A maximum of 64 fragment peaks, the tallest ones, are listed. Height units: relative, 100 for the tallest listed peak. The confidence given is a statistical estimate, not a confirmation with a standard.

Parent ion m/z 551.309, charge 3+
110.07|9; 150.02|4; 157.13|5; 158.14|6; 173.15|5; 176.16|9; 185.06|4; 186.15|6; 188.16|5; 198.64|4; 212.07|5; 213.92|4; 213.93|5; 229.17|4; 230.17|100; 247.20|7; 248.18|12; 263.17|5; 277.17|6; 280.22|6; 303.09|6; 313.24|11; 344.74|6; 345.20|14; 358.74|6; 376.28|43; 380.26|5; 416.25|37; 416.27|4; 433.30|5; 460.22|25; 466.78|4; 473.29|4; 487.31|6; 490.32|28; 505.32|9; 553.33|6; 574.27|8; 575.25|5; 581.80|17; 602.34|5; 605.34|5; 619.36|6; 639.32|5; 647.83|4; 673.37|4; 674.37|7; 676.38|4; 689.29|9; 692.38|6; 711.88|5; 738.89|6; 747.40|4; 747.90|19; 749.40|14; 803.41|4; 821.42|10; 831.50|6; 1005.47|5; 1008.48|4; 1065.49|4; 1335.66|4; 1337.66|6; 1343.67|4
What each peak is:
- intact tag, 230.17
- y1, 376.28
- b3++, 416.25
- y2, 490.32
- b6++, 581.80
- y5, 821.42
- y4-H2O, 674.37
- y4, 692.38
- b3, 831.50
- b2++, 358.74
- y3, 605.34
- y5-H2O, 803.41
- y2-NH3, 473.29
- y7, 1065.49
Best hit: [TMT6plex]-K[TMT6plex]EDESN[Deamidated]NK[TMT6plex]
How sure: confident, 99%
Other possibilities: none found
Modified residues: a TMT 6/10/11-plex tag on the N-terminus, a TMT 6/10/11-plex tag on K1, deamidation on N6 and a TMT 6/10/11-plex tag on K8
Elemental formula: C61[13C]12H121N14[15N]3O25
Monoisotopic mass: 1650.9033 Da
Explained intensity: 46%
Bond coverage: 7 of 7
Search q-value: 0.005
Precursor neutral mass: 1650.905 Da

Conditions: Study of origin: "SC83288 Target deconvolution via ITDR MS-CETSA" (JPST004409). This sample is of Plasmodium falciparum origin. Recorded for this sample: run type: fraction series; material: live cells; treatment: SC83288 dose series and vehicle (DMSO); thermal challenge temperature: 37 °C; TMT channels: 10-point SC83288 concentration range and DMSO; fraction: 8. Cleaved with trypsin. Instrument used: Q Exactive. Fragmentation used: HCD.